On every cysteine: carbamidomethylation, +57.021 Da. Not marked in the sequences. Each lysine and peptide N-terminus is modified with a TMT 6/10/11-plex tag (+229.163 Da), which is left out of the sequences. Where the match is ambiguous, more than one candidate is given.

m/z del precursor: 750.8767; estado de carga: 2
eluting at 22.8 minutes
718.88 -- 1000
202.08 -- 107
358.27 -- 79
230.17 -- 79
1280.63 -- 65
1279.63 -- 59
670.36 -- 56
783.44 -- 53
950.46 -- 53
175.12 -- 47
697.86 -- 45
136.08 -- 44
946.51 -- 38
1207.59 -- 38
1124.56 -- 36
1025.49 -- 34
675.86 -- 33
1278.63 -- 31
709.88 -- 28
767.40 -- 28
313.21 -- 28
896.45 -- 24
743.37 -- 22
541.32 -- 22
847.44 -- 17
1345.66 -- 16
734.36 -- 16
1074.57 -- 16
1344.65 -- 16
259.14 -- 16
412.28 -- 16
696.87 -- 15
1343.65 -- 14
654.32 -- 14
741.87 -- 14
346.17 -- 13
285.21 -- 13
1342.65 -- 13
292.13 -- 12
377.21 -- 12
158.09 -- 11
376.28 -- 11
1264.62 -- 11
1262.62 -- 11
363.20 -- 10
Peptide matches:
  M[+15.9949]VEEIYQSTR | 0.90
Modifications: oxidation on M1
Theoretical neutral mass: 1499.7493 Da
Share of listed intensity explained: 71%
Backbone bonds with an ion: 7 of 9
Precursor neutral mass: 1499.739 Da
Fragment matches: 136.08 [imm. Y] | 158.09 [y1-NH3] | 175.12 [y1] | 230.17 [cleaved tag] | 259.14 [y2-NH3] | 346.17 [y3-NH3] | 363.20 [y3] | 377.21 [b1] | 412.28 [b2-CH4SO] | 541.32 [b3-CH4SO] | 654.32 [y5] | 670.36 [b4-CH4SO] | 718.88 [prec-CH4SO^2] | 734.36 [b4] | 741.87 [prec-H2O^2] | 767.40 [y6] | 783.44 [b5-CH4SO] | 847.44 [b5] | 896.45 [y7] | 946.51 [b6-CH4SO] | 1025.49 [y8] | 1074.57 [b7-CH4SO] | 1124.56 [y9] | 1207.59 [b8-H2O]

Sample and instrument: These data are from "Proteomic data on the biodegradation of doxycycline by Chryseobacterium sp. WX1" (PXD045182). This sample is of Chryseobacterium sp. P567 origin. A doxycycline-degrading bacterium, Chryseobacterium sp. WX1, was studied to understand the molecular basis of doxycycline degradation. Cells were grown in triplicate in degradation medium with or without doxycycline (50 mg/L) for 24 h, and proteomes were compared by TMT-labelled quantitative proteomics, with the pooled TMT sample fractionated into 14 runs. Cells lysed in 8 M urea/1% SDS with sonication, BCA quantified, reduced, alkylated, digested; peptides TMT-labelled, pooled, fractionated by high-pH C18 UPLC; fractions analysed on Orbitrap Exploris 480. enzyme=trypsin. Spectra were recorded on Orbitrap Exploris 480 using HCD fragmentation.